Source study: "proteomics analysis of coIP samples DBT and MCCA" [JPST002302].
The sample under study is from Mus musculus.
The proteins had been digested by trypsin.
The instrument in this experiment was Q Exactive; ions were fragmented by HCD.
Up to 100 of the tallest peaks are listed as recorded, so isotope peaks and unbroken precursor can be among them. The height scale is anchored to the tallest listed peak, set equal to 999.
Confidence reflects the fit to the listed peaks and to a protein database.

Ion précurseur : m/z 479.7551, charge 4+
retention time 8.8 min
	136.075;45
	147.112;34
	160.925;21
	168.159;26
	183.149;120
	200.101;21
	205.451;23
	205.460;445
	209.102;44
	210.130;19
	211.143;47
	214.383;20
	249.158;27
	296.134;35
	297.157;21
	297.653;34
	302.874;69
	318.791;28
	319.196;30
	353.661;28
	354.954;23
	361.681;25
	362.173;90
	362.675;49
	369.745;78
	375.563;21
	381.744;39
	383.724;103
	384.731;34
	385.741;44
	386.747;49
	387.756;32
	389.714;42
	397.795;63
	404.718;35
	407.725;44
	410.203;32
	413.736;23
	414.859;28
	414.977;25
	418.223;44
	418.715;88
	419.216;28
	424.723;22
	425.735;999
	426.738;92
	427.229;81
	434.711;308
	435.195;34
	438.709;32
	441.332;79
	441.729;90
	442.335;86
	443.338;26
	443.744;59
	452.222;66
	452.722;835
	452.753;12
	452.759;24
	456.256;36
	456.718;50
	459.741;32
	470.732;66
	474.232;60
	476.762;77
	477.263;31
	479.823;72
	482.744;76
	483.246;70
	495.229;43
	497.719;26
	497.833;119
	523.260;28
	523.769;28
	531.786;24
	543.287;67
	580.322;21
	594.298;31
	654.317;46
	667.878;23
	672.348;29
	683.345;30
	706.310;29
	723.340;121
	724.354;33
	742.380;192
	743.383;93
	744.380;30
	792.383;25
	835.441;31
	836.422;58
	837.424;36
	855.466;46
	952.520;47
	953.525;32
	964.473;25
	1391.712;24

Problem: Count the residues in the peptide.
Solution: Its length is 18 residues.

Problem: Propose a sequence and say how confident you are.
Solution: KGQ(+0.98)HAAEIQPLAQSHATK
Probability: 0.90

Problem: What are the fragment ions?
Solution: 147.112 is y1+, 319.196 is y3+, 456.256 is y4+, 543.287 is y5+, 742.380 is y7+, 855.466 is y8+, 952.520 is y9+, 476.762 is y9++, 452.222 is b4+, 523.260 is b5+, 594.298 is b6+, 297.653 is b6++, 723.340 is b7+, 362.173 is b7++, 836.422 is b8+, 418.715 is b8++, 964.473 is b9+, 482.744 is b9++, 654.317 is y6-NH3+, 531.786 is y10-H2O++, 297.157 is b3-H2O+, 435.195 is b4-NH3+, 706.310 is b7-NH3+, 353.661 is b7-NH3++, 410.203 is b8-NH3++, 474.232 is b9-NH3++, 296.134 is internal-SHA, 362.675 is b7++ iso1, 419.216 is b8++ iso1, 477.263 is y9++ iso1, 483.246 is b9++ iso1, 743.383 is y7+ iso1, 744.380 is y7+ iso2, 837.424 is b8+ iso1, 953.525 is y9+ iso1

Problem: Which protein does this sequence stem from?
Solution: Myoglobin (Mb, P04247), residues 80 to 97.

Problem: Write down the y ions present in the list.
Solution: y1, y3, y4, y5, y7, y8 and y9.

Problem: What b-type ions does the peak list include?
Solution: b4, b5, b6, b7, b8 and b9.

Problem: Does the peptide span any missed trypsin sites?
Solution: 1 (after K1).